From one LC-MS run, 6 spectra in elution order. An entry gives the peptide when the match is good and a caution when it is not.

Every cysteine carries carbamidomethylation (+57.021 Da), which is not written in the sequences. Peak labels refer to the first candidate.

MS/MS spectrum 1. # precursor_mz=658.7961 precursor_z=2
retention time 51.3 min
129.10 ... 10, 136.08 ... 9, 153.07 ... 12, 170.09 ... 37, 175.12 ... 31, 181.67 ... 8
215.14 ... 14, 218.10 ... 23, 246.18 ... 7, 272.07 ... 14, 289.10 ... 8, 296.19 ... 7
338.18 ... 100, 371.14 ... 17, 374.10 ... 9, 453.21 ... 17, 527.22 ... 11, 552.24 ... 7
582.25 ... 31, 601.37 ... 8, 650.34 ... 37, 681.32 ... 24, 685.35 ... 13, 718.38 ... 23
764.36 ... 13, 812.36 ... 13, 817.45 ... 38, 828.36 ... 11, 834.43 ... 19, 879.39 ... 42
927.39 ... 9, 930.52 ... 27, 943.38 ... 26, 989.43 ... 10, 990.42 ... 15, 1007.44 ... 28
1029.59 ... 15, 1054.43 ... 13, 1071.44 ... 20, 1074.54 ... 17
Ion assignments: no assignments
Leading candidate: none found

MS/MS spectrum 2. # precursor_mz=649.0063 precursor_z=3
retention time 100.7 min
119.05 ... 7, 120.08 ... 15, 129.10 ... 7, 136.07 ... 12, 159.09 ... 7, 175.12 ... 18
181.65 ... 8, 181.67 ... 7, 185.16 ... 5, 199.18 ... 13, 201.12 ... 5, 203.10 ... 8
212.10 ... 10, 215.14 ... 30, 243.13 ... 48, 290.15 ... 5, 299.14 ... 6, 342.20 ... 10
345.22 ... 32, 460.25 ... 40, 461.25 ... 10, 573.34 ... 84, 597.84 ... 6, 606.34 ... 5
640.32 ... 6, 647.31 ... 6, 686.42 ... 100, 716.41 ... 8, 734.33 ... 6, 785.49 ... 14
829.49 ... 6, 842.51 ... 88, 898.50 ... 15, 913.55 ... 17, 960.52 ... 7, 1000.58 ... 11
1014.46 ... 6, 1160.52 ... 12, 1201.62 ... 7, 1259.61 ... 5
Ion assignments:
* 159.09 = imm(W)
* 175.12 = y1
* 212.10 = internal PN
* 215.14 = a2
* 243.13 = b2
* 290.15 = internal VW[Trp->Kynurenin]
* 299.14 = internal SPN
* 342.20 = b3
* 345.22 = y3
* 460.25 = y4
* 573.34 = y5
* 597.84 = y12-NH3 2+
* 606.34 = y12 2+
* 647.31 = b5
* 686.42 = y6
* 734.33 = b6
* 785.49 = y7
* 842.51 = y8
* 913.55 = y9
* 1000.58 = y10
* 1014.46 = b9-H2O
* 1160.52 = b11
* 1259.61 = b12
Leading candidate: LEVW[Trp->Kynurenin]DSPNSAGVIIDAVR - 85% / another sequence or form - 15%

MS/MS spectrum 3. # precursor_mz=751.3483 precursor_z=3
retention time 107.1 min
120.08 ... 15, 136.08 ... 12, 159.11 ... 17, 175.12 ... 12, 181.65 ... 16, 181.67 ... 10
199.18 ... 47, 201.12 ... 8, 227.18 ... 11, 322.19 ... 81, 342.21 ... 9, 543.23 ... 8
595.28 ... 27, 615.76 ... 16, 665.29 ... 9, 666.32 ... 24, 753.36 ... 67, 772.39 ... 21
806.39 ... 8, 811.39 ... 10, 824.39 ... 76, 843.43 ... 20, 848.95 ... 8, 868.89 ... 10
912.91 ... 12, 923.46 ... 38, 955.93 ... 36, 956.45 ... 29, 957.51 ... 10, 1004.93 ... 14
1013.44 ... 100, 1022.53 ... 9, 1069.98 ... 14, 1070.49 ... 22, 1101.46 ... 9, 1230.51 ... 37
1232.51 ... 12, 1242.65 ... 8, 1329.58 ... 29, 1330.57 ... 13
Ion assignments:
* 120.08 = imm(F)
* 175.12 = y1
* 199.18 = a2
* 227.18 = b2
* 322.19 = y2
* 342.21 = b3
* 595.28 = y5
* 666.32 = y6
* 753.36 = y7
* 806.39 = y8-H2O
* 811.39 = y15 2+
* 824.39 = y8
* 868.89 = y16 2+
* 923.46 = y9
* 955.93 = y18 2+
* 1004.93 = y19-NH3 2+
* 1013.44 = y19 2+
* 1022.53 = y10
* 1069.98 = y20 2+
* 1070.49 = y20 2+ iso1
* 1230.51 = b11
* 1329.58 = b12
Leading candidate: LLDSSDEFTAEVVASATGDFR, carrying a sodium ion in place of a proton (+21.982 Da) at an undetermined site - 90%

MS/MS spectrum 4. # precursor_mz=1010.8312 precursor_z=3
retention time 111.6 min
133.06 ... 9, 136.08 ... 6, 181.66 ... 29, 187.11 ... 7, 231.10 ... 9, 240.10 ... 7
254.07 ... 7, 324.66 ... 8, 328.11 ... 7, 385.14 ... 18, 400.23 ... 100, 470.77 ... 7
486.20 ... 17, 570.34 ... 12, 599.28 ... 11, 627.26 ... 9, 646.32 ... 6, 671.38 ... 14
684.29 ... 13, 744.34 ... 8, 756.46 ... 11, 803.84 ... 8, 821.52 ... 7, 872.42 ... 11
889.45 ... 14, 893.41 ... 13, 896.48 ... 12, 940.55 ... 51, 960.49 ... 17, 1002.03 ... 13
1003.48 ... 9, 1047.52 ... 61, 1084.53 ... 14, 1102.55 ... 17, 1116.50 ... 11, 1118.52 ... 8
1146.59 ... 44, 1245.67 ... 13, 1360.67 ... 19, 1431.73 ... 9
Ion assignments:
* 187.11 = internal VS
* 240.10 = b2-H2O
* 328.11 = internal PDD
* 385.14 = internal GPDD
* 400.23 = y4
* 486.20 = b4-H2O
* 570.34 = y6
* 599.28 = b5-H2O
* 627.26 = internal PDDIAD
* 671.38 = y7
* 872.42 = y8-NH3
* 889.45 = y8
* 893.41 = b16 2+
* 960.49 = y9
* 1003.48 = b8
* 1047.52 = y10
* 1084.53 = b9-H2O
* 1102.55 = b9
* 1146.59 = y11
* 1245.67 = y12
* 1360.67 = y13
* 1431.73 = y14
Leading candidate: EQVM[Oxidation]LKEEVGPDDIADVVSAW[Dioxidation]TGIPAGR - 40% / another sequence or form - 60%

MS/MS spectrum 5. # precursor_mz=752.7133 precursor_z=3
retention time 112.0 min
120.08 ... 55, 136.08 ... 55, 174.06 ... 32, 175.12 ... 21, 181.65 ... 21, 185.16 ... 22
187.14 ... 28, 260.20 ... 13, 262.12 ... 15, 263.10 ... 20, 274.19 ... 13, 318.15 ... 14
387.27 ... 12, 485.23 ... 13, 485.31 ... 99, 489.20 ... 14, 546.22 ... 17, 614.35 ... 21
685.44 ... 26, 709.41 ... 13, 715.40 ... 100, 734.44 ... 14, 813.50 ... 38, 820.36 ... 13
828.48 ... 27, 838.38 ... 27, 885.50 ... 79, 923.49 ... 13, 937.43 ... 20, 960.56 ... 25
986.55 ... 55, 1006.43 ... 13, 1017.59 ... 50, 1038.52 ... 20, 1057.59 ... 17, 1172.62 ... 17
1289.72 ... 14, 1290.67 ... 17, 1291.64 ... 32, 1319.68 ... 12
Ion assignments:
* 120.08 = imm(F)
* 260.20 = y2
* 262.12 = b2
* 263.10 = internal FD
* 485.31 = y5
* 614.35 = y6
* 715.40 = y7
* 820.36 = b8-H2O
* 828.48 = y8
* 838.38 = b8
* 885.50 = y9
* 937.43 = b9
* 986.55 = y10
* 1057.59 = y11
* 1172.62 = y12
* 1319.68 = y13
Leading candidate: W[Trp->Kynurenin]ADSFGGLVFDATGITEPAGLK - 90%

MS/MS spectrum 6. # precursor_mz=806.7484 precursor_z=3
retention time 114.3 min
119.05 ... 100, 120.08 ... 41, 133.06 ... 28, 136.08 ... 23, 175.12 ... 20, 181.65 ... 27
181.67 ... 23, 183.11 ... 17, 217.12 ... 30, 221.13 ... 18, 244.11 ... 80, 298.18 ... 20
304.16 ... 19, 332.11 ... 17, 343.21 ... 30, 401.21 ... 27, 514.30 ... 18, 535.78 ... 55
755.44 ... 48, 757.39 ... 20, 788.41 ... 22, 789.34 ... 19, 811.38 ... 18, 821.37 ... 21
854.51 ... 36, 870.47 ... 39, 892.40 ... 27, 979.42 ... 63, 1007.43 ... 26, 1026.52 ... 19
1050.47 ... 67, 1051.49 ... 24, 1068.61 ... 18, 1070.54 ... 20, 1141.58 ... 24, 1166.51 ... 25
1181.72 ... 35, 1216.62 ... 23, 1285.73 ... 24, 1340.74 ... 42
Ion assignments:
* 175.12 = y1
* 298.18 = b3
* 757.39 = b8
* 821.37 = y7
* 870.47 = b9
* 892.40 = y8
* 979.42 = y9
* 1050.47 = y10
* 1070.54 = b11
* 1141.58 = b12
Leading candidate: TPVGAM[Oxidation]ALLAEALLASADDSETVR isolated at M+1 - 90%

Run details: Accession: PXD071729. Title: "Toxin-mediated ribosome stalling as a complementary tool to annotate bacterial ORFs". Sample: Mycobacterium tuberculosis H37Rv. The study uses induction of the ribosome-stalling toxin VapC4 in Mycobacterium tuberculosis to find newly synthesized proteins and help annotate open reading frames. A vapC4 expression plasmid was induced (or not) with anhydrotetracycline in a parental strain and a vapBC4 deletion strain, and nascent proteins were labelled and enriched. Peptides were generated by digestion with trypsin. Instrument for these spectra: Orbitrap Eclipse.